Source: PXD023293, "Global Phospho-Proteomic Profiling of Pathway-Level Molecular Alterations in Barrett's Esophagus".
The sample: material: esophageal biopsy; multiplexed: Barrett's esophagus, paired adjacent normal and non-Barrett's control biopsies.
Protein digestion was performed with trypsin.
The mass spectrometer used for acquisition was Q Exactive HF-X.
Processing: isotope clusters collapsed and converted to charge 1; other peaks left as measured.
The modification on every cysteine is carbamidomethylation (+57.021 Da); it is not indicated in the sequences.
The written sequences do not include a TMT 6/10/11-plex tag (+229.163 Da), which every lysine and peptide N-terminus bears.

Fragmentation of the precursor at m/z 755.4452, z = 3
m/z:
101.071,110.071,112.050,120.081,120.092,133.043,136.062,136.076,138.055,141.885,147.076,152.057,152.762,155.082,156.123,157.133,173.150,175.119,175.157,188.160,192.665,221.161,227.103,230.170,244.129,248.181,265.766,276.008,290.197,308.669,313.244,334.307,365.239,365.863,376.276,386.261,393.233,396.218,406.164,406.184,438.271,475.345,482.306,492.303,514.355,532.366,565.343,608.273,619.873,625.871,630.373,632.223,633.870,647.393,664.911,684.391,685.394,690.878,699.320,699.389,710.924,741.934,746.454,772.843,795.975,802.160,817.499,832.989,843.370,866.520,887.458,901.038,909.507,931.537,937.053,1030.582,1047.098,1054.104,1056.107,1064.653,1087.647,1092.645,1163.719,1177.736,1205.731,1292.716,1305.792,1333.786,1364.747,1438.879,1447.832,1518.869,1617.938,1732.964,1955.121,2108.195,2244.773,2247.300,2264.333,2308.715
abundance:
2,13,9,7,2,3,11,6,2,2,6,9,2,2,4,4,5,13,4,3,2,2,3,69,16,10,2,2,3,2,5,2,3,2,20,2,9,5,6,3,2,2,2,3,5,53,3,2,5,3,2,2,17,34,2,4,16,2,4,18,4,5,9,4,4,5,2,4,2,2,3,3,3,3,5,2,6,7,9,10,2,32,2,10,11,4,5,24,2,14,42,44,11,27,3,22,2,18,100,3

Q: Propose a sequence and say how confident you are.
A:
- YVNKEIQNAVN(+0.98)GVK: 0.99

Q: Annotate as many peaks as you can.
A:
| m/z | ion |
|---|---|
| 101.071 | imm(Q) |
| 136.076 | imm(Y) |
| 230.170 | cleaved tag |
| 365.239 | a1 |
| 376.276 | y1 |
| 393.233 | b1 |
| 475.345 | y2 |
| 482.306 | b4++ |
| 492.303 | b2 |
| 514.355 | y3-H2O |
| 532.366 | y3 |
| 647.393 | y4 |
| 746.454 | y5 |
| 817.499 | y6 |
| 931.537 | y7 |
| 1064.653 | a5 |
| 1092.645 | b5 |
| 1177.736 | a6 |
| 1205.731 | b6 |
| 1305.792 | a7 |
| 1333.786 | b7 |
| 1447.832 | b8 |
| 1518.869 | b9 |
| 1617.938 | b10 |
| 1732.964 | b11 |
| 2264.333 | precursor |

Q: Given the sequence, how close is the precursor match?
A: The error is -0.3 ppm relative to the theoretical m/z of 755.4454.

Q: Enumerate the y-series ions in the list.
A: y1, y2, y3, y4, y5, y6 and y7.